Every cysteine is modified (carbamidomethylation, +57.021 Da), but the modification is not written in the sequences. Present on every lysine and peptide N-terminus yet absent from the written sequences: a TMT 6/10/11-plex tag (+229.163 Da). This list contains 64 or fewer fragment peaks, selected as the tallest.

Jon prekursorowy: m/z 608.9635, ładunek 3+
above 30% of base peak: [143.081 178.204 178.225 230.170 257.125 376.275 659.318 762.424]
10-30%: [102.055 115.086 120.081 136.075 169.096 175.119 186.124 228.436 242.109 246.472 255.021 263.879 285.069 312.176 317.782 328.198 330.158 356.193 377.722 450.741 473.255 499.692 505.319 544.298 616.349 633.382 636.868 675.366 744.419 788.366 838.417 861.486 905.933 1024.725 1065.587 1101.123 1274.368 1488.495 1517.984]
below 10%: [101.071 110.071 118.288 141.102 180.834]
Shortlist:
- DQADEAQYCQLVR, probability 99%
Formula: C73[13C]4H122N21[15N]O27S | Calculated mass: 1823.8675 Da | Error: +0.6 ppm | Intensity explained: 25% | Bonds covered: 7 of 12 | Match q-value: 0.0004 | Source protein: Branched-chain alpha-ketoacid dehydrogenase kinase (Bckdk, O55028) | Residues: 144-156 | Protein's organism: Mus musculus
Peak identities:
101.071,imm Q
102.055,imm E
136.075,imm Y
175.119,y1
230.170,whole tag
473.255,b2
544.298,b3
659.318,b4
675.366,y5
788.366,b5
838.417,y6

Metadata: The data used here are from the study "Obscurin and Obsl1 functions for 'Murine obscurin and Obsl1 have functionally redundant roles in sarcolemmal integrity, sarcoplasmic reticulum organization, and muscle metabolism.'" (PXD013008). Organism of origin: Mus musculus. The sample: run type: fraction series; material: tibialis anterior muscle. Peptides were generated by digestion with trypsin. Instrument: LTQ Orbitrap Elite; fragmentation: HCD.